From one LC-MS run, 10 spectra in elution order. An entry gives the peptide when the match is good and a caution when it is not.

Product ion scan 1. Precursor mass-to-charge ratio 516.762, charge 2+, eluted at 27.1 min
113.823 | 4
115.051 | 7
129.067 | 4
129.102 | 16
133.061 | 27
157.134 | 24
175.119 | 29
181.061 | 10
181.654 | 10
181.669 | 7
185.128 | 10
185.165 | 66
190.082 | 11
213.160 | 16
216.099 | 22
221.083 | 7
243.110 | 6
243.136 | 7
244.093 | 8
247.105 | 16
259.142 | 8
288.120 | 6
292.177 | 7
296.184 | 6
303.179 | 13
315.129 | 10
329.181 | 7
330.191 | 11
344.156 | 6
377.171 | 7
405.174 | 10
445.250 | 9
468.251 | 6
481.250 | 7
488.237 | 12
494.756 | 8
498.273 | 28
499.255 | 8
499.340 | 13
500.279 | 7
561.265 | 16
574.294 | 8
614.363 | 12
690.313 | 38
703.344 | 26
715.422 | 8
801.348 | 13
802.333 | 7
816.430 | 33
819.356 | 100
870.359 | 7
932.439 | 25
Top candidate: SQLEEQAAR with an M+1 precursor, likely, 80%
Neutral mass: 1031.509 Da (M+1 peak)
Fragment annotation:
y7	816.430
y1	175.119
y6	703.344
b2	216.099
y4	445.250
y5	574.294
b3	329.181

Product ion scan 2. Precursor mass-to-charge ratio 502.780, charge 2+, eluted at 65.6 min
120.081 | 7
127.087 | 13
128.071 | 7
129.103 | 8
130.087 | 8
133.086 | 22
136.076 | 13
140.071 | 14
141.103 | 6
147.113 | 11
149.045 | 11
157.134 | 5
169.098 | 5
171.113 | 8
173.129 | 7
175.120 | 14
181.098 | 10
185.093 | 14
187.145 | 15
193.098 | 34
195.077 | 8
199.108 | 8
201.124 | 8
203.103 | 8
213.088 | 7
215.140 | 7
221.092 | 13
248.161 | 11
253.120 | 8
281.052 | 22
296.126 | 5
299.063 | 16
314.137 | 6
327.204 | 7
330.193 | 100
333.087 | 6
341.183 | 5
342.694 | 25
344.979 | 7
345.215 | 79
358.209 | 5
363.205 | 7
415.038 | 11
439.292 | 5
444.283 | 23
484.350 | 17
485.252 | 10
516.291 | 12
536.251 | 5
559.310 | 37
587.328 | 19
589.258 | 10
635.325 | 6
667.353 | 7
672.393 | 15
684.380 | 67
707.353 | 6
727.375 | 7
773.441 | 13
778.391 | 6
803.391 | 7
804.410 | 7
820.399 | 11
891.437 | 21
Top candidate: none found
Neutral mass: 1003.545 Da
A peptide near this m/z would explain some peaks: ETTLDVPTK (2+), giving y1 147.113, y2 248.161, y3 345.215, y4 444.283, y5 559.310, y6 672.393, y7 773.441

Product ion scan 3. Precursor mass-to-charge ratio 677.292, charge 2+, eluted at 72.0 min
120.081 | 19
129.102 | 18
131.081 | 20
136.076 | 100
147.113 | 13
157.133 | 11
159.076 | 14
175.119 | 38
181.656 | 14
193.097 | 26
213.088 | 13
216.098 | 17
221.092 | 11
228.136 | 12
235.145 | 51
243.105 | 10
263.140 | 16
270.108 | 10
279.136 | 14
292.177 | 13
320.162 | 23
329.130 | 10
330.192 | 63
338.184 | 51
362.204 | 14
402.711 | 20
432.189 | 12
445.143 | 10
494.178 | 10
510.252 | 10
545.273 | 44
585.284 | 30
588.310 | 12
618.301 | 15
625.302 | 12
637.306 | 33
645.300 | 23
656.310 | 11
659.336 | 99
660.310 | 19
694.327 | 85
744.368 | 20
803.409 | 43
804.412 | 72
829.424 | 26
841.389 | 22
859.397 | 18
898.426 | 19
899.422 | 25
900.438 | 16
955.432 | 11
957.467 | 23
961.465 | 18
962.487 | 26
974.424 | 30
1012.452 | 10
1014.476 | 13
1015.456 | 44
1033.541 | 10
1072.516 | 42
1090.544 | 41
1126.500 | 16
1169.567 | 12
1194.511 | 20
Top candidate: none found
Neutral mass: 1352.569 Da
A peptide near this m/z would explain some peaks: SAGYDDVSYGYR (2+), giving b2 159.076, y1 175.119, b3 216.098, y2 338.184, y5 645.300, y6 744.368, y7 859.397, y8 974.424, y10 1194.511

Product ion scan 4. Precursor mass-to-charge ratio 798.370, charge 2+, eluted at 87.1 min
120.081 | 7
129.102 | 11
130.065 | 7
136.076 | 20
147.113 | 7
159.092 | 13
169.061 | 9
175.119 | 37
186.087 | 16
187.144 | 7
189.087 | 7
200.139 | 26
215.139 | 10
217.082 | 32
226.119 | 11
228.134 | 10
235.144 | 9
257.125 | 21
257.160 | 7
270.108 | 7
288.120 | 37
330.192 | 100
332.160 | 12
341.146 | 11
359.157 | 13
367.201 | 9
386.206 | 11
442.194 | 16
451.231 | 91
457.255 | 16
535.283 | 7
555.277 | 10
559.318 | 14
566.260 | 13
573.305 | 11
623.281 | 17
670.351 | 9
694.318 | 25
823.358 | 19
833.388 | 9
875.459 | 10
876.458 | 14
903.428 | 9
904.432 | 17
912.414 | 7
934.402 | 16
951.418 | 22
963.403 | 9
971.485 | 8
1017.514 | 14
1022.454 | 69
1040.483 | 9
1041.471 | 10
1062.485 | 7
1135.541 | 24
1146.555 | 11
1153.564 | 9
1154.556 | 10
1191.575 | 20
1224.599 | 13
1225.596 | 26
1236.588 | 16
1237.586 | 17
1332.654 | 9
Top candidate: unknown
Neutral mass: 1594.725 Da

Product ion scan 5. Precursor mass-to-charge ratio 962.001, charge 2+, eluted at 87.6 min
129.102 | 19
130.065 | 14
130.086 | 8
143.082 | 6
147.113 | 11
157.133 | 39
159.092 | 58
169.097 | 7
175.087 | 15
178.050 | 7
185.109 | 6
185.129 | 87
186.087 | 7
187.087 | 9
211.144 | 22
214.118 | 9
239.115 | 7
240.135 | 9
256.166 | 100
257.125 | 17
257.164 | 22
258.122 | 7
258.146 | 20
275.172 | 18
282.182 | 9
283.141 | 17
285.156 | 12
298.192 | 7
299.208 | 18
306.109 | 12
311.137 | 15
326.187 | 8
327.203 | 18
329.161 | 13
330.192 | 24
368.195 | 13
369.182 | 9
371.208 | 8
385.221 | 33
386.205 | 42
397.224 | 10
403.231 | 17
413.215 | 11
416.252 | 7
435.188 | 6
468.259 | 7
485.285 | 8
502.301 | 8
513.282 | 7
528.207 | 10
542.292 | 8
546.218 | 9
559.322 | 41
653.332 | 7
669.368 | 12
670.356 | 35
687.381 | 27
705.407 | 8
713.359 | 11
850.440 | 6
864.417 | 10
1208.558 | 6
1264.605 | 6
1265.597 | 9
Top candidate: unassigned
Neutral mass: 1921.987 Da

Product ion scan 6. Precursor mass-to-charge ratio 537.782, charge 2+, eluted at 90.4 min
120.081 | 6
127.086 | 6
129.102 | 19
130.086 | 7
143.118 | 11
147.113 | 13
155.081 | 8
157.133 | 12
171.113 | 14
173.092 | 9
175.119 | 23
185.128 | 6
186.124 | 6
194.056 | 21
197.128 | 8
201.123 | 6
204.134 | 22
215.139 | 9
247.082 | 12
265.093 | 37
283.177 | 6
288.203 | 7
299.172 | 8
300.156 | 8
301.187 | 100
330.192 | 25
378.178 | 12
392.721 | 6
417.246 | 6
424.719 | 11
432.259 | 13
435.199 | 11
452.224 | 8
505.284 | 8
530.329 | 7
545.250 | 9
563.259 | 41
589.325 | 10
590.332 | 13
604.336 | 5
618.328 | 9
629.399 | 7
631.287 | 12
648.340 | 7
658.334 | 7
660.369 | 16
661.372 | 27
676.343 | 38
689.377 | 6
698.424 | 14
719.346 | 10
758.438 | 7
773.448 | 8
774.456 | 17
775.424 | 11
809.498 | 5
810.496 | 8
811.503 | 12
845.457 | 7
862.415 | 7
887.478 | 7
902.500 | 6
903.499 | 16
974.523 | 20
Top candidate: no confident match
Neutral mass: 1073.549 Da

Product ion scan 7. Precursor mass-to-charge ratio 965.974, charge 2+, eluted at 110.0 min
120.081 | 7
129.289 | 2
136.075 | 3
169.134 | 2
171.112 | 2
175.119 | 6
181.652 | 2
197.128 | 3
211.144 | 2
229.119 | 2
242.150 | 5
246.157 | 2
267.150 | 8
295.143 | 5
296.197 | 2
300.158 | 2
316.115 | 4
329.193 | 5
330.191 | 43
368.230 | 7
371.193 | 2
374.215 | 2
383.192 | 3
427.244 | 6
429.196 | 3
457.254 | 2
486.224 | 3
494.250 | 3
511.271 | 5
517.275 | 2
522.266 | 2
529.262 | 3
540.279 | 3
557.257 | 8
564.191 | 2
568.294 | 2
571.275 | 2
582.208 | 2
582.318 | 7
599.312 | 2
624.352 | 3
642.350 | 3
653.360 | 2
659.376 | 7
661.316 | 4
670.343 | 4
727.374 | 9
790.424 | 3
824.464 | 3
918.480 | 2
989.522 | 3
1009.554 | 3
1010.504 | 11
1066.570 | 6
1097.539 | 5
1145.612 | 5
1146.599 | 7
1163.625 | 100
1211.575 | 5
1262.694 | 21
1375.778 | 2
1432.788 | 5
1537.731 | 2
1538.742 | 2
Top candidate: FFVPTQNSPWPTAEGPR, probable, 90%
Source protein: Phenolphthiocerol/phthiocerol polyketide synthase subunit B (ppsB, P9WQE5) | Taxon: Mycobacterium tuberculosis | Neutral mass: 1929.933 Da | Residues the ladder does not order: P4-Q6, P9-W10, P11-E14, G15-P16
Fragment annotation:
y9	1010.504
y7	727.374
a2	267.150
imm(F)	120.081
y1	175.119
b2	295.143
y11	1211.575
y3	329.193
y10	1097.539
y12-H2O++	661.316
y14 13C	1538.742
y14	1537.731

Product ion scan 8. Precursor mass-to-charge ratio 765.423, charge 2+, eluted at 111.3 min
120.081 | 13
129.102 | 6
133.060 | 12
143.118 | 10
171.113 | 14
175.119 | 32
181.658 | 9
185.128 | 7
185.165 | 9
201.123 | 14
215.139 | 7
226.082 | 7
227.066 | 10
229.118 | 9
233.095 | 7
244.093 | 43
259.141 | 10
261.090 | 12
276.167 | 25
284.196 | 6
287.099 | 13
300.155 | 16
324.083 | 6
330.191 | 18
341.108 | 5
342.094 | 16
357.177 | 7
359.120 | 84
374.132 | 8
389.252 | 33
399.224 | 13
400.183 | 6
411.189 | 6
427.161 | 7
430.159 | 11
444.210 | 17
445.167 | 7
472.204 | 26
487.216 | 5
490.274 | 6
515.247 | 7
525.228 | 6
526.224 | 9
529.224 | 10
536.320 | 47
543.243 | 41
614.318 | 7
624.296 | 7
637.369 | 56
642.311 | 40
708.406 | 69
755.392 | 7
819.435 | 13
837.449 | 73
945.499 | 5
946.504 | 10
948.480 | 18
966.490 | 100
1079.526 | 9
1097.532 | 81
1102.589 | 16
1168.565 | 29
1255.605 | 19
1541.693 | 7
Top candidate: GAVDGLTSLSRALNR, unlikely, 25% / GADVGLTSLSRALNR, unlikely, 15%
Neutral mass: 1528.831 Da
Fragment annotation (first sequence):
y1	175.119
b7	614.318
b5	400.183
Probable second peptide in the scan: DQDIAVIGGGDSAMEEATFLTR (3+), giving b2 244.093, y2 276.167, b3 359.120, y3 389.252, b4 472.204, y4 536.320, b5 543.243, y5 637.369, b6 642.311, y6 708.406, b7 755.392, y7 837.449, y8 966.490, y9 1097.532, y10 1168.565, y11 1255.605, y15 1541.693

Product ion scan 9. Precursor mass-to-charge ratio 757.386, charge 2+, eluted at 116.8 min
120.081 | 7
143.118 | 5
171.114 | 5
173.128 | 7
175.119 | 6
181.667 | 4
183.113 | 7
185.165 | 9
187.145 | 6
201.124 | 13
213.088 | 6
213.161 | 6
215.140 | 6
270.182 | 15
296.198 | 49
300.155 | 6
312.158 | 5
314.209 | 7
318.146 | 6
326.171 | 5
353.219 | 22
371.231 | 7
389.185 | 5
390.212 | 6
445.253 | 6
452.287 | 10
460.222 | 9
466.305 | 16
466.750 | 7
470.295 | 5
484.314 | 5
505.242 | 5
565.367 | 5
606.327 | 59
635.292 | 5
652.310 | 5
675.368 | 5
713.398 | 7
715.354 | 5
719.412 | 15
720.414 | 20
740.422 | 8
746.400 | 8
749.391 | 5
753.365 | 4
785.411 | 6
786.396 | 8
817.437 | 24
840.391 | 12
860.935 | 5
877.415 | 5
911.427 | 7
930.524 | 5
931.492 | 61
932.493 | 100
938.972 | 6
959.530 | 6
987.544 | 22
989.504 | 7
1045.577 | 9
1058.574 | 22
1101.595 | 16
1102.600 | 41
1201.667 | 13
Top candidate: none found
Neutral mass: 1512.757 Da
A peptide near this m/z would explain some peaks: VTIVGLPDIPGYAAK (2+), giving b2 201.124, b3 314.209, b5 470.295, y6 606.327, y7 719.412, y9 931.492, y11 1101.595

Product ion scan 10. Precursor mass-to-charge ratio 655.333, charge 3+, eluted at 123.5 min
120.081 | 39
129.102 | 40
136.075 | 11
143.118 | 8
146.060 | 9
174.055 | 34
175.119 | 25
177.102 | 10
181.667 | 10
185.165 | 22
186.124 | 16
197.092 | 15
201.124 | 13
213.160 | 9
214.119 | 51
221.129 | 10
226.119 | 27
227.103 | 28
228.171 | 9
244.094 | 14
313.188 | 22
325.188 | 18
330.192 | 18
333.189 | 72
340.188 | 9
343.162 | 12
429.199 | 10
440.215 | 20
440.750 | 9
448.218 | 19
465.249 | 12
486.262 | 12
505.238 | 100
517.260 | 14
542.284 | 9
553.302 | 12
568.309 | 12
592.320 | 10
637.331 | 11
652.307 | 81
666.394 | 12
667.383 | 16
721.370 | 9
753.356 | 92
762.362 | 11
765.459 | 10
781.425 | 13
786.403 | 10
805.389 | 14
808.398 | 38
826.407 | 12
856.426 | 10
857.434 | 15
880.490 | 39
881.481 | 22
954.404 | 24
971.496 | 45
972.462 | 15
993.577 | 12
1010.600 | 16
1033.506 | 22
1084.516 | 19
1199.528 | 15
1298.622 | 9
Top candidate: no peptide assigned
Neutral mass: 1962.977 Da

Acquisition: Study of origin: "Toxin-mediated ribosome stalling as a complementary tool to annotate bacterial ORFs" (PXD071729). Derived from Mycobacterium tuberculosis H37Rv. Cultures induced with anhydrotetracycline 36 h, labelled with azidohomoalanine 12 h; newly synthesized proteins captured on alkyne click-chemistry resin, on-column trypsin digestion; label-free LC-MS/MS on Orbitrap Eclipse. Protein cleavage by trypsin. The peptides were measured on Orbitrap Eclipse.